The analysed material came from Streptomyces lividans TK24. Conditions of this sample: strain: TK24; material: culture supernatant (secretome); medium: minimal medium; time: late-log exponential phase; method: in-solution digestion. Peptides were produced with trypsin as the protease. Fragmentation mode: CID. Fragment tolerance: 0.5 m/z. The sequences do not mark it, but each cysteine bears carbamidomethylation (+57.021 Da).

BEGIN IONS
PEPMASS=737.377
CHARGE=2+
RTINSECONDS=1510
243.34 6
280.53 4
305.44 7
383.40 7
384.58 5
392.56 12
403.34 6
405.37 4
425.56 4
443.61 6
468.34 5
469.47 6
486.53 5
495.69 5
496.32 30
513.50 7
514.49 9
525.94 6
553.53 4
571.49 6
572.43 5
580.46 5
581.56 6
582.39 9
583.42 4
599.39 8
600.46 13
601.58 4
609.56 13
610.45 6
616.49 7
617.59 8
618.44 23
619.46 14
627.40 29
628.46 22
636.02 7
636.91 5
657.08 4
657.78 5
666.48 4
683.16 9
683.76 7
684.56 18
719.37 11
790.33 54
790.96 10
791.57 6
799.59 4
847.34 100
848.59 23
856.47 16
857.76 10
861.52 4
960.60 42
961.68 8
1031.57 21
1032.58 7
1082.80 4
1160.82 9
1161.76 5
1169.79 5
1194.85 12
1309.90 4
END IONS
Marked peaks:
305.44,y3
392.56,y4
486.53,a5
496.32,b5-H2O
514.49,b5
599.39,a6
600.46,y6-H2O
601.58,y6-H2O iso1
609.56,b6-H2O
610.45,b6-H2O iso1
618.44,y6
627.40,b6
666.48,b7-H2O
684.56,b7
790.33,y8
847.34,y9
856.47,b9
960.60,y10
961.68,y10 iso1
1031.57,y11
1032.58,y11 iso1
1082.80,b11
1160.82,y12
1161.76,y12 iso1
1169.79,b12
Peptide call: SLIEALGGDPESSAK - 0.99
Bond coverage: 8 of 14; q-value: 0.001